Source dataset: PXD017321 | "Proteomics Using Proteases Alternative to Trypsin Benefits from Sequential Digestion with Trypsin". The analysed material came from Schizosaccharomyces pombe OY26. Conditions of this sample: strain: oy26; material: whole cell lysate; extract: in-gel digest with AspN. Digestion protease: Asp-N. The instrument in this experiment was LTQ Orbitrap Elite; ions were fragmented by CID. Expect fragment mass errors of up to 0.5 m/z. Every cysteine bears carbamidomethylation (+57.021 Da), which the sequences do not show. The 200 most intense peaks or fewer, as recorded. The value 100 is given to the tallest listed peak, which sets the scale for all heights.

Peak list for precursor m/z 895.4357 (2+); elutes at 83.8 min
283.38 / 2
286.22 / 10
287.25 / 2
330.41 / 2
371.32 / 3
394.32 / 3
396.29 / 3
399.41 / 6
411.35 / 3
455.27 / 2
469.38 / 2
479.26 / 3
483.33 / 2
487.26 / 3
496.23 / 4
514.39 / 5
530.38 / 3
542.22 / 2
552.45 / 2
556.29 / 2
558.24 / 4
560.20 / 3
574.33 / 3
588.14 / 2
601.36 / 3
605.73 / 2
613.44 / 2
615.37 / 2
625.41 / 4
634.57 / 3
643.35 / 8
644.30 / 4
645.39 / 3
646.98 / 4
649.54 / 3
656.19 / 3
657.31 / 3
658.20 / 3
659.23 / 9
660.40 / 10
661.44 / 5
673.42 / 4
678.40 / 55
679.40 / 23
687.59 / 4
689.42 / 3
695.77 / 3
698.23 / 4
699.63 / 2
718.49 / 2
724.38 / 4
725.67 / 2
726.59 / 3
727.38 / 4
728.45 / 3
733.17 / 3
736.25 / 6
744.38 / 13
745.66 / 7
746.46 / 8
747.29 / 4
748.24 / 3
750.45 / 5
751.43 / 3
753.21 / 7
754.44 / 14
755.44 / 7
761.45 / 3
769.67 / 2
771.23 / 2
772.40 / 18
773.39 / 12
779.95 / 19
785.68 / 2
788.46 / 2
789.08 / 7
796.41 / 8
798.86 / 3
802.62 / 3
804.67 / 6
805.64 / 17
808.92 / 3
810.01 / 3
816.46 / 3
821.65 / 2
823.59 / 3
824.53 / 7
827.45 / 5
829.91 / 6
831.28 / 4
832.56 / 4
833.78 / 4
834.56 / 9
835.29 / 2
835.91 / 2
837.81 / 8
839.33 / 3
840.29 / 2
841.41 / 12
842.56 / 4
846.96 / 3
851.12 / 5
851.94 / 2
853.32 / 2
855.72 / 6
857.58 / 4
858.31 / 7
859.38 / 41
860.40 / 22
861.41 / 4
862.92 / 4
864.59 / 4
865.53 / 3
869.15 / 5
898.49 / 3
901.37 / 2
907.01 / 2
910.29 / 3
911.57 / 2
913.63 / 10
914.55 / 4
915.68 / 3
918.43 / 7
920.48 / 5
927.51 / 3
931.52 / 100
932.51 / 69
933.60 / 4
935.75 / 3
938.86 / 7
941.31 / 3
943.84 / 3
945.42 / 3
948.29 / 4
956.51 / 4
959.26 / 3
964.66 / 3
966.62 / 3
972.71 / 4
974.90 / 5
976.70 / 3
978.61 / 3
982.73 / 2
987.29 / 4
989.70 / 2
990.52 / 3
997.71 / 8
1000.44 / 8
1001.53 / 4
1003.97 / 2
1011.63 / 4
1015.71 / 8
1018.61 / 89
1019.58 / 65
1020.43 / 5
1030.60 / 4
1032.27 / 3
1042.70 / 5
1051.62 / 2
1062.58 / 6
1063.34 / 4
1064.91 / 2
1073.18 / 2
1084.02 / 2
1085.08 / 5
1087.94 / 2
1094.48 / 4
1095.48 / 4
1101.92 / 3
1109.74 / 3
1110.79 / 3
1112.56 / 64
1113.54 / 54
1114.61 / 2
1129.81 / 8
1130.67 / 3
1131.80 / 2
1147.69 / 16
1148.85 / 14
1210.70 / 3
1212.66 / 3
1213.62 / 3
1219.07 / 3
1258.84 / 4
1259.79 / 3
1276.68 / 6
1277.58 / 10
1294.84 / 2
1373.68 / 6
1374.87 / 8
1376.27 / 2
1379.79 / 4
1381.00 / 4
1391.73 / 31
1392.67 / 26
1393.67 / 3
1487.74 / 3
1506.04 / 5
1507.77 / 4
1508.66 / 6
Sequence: DVAIDEESPRPGLQTY (prob. 0.99)
Modified residues: none
Formula: C77H120N20O29
Monoisotopic mass: 1788.8530 Da
Bond coverage: 11 of 15
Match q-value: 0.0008
Organism: Schizosaccharomyces pombe
Precursor neutral mass: 1788.857 Da
Order not shown by the fragments: V2-A3, P11-L13, T15-Y16
Peak annotations:
mz,ion
931.52,y(8)
1018.61,y(9)
932.51,y(8) isotope
1019.58,y(9) isotope
1112.56,b(10)
678.40,y(6)
1113.54,b(10) isotope
859.38,b(8)
1391.73,y(12)
1392.67,y(12) isotope
679.40,y(6) isotope
860.40,b(8) isotope
772.40,b(7)
1147.69,y(10)
754.44,b(7)-H2O or b(14)^2
1148.85,y(10) isotope
744.38,a(7)
841.41,b(8)-H2O
660.40,y(6)-H2O
913.63,y(8)-H2O
286.22,b(3)
834.56,y(7)
837.81,y(15)^2
643.35,b(6)
1276.68,y(11)
1373.68,y(12)-H2O
514.39,b(5)
1379.79,b(13)
644.30,b(6) isotope
956.51,b(9)
842.56,b(8)-H2O isotope
1507.77,b(14)
371.32,a(4)
615.37,a(6)